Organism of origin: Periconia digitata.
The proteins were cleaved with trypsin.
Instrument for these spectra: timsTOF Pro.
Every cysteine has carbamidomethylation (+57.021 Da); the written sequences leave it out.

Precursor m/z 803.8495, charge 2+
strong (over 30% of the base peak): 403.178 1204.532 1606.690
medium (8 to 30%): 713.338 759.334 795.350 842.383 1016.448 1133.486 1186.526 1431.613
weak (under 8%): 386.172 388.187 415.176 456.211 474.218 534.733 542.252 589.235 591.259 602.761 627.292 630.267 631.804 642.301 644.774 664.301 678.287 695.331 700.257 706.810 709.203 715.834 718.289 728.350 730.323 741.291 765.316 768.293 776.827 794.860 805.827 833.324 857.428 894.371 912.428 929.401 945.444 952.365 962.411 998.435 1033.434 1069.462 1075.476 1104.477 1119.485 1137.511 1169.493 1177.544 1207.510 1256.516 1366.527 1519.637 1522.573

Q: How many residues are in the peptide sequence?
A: A total of 16 residues.

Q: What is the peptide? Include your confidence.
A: KEDTPAAESSSTPESA (0.99)

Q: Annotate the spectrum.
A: parent (1606.690), y4 (403.178), b12 (1204.532), b8 (842.383), b7 (713.338), b15 2+ (759.334), b12-H2O (1186.526), parent-NH3 2+ (795.350), y12 (1133.486), b10 (1016.448), y9 (894.371), parent-H2O 2+ (794.860), b4-H2O (456.211), b9 (929.401), y7 (678.287), b10-H2O (998.435), b6 (642.301), b14-H2O 2+ (706.810), b4 (474.218), y8 (765.316), b7-H2O (695.331), internal-STPE (415.176), b12 2+ (602.761), y6 (591.259)

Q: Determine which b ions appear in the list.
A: b4, b6, b7, b8, b9, b10, b12 and b15.

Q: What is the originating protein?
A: AMP-activated protein kinase glycogen-binding domain-containing protein (PDIGIT_LOCUS15635, A0A9W4USU9), residues 808 to 823.

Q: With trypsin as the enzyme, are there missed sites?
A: The missed-cleavage count is 1, with no cut after K1.